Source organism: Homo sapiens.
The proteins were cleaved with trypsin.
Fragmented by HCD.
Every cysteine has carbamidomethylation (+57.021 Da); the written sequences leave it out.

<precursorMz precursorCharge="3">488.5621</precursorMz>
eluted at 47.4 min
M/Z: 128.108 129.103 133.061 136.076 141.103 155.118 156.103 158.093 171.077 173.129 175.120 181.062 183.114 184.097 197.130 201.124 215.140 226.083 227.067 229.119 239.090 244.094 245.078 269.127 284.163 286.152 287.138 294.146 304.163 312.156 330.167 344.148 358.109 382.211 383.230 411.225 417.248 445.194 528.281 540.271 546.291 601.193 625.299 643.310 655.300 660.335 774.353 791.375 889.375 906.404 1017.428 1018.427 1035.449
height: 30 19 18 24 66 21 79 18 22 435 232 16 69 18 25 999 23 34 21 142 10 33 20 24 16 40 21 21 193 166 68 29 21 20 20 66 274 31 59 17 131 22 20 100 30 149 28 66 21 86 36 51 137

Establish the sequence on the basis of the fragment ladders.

For the precursor at m/z 488.5621 in charge state 3+, the neutral mass is 1462.664 Da.

Stepping through the y ions from the C-terminus, beginning from water plus a proton (19.018):
y1 175.120: +156.102 = R
y2 304.163: +129.043 = E
y3 417.248: +113.085 = L/I
y4 546.291: +129.043 = E
y5 660.335: +114.044 = N
y6 791.375: +131.040 = M
y7 906.404: +115.029 = D
y8 1035.449: +129.045 = E
Going from the last y ion to the whole peptide (MH+): 428.22 = an unread stretch

b-ion series, N-terminus onward, starting at 1.007 (a proton):
b2 229.119: +228.112 = a gap that fits D + L/I, or E + V, or M + P (order open)
b3 330.167: +101.048 = T

b 330.167 plus y 1035.449 differs from the neutral mass plus two protons by 99.06 = V

The steps fix (228.112 Da)TVEDMNELER, where a mass stands for residues that they leave open. L = Leu or Ile.

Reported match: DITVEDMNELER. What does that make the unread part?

228.112 Da is DI, whose residues add up to 228.111.
Its calculated mass is 1462.661 Da, and the precursor gives 1462.664.

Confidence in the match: 0.99
Ions assigned: 158.093 y1-NH3; 175.120 y1; 197.130 IT-H2O internal; 201.124 a2; 215.140 IT internal; 226.083 NE-H2O internal; 227.067 ED-H2O internal; 229.119 b2; 244.094 NE internal; 245.078 ED internal; 286.152 y2-H2O; 287.138 y2-NH3; 304.163 y2; 312.156 b3-H2O; 330.167 b3; 344.148 VED internal; 411.225 b4-H2O; 417.248 y3; 445.194 y7-NH3++; 528.281 y4-H2O; 540.271 b5-H2O; 546.291 y4; 643.310 y5-NH3; 655.300 b6-H2O; 660.335 y5; 774.353 y6-NH3; 791.375 y6; 889.375 y7-NH3; 906.404 y7; 1017.428 y8-H2O; 1018.427 y8-NH3; 1035.449 y8